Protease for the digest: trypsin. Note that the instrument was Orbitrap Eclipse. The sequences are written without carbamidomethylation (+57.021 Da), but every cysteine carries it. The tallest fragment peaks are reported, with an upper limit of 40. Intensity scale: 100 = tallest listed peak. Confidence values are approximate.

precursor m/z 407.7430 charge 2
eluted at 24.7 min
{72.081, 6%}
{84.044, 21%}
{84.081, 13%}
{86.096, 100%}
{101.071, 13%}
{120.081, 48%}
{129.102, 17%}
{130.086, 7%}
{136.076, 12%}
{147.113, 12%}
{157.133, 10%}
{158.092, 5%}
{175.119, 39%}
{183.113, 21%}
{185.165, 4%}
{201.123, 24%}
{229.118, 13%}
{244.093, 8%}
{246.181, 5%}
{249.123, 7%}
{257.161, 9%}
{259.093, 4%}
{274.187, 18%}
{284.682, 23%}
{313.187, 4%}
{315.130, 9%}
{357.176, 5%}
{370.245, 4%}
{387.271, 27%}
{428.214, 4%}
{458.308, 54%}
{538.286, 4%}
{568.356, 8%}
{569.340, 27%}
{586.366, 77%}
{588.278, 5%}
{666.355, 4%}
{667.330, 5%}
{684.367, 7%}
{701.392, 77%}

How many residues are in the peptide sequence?
7 residues.

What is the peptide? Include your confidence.
LDQALVR
Estimated probability: 99%

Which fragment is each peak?
72.081 = immonium V, 84.044 = immonium Q-NH3, 86.096 = immonium L/I, 101.071 = immonium Q, 158.092 = y1-NH3, 175.119 = y1, 201.123 = a2, 229.118 = b2, 244.093 = internal-DQ, 257.161 = y2-NH3, 274.187 = y2, 313.187 = internal-QAL, 315.130 = internal-DQA, 357.176 = b3, 370.245 = y3-NH3, 387.271 = y3, 428.214 = b4, 458.308 = y4, 569.340 = y5-NH3, 586.366 = y5, 684.367 = y6-NH3, 701.392 = y6